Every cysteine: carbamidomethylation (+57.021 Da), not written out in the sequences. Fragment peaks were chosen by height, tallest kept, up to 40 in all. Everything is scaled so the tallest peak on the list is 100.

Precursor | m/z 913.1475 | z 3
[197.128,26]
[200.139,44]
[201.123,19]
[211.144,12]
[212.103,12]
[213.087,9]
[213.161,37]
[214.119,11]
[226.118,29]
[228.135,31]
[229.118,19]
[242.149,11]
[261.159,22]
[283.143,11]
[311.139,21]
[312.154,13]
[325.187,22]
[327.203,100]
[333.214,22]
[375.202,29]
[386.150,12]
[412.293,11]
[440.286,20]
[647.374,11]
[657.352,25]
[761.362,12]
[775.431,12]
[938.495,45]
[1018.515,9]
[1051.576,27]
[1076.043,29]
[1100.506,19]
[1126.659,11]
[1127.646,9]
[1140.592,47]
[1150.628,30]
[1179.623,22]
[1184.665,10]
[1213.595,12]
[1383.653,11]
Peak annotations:
  333.214 y3
  647.374 y6
  775.431 y7
  938.495 y8
  1051.576 y9
  1076.043 y18++
  213.161 b2
  327.203 b3
  440.286 b4
  1018.515 y17-H2O++
  412.293 a4
  200.139 int NL-CO
  201.123 int LS
  214.119 int VN
  226.118 int PQ
  228.135 int NL
  242.149 int IQ
  261.159 int LF
  375.202 int NLF
  386.150 int PQC
Hits:
#1 IVNLFPQCTKDEIQIYQSNLSVK - very likely, 90%
Modifications: only the fixed ones | Precursor mass error: +1.8 ppm | Explained intensity: 60% | Bond coverage: 9 of 22 | Residues whose order the peaks leave open: I1-V2, P6-Q14, S18-L20, S21-K23

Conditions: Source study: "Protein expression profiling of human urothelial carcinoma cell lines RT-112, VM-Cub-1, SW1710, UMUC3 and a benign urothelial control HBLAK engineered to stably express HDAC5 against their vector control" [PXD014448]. Species sampled: Homo sapiens. Sample conditions: strain: UM-UC-3; material: cultured cells; genotype: empty vector control; health: urothelial carcinoma; medium: DMEM GlutaMAX with 10% fetal calf serum. Digestion protease: trypsin. The instrument in this experiment was Q Exactive; ions were fragmented by HCD.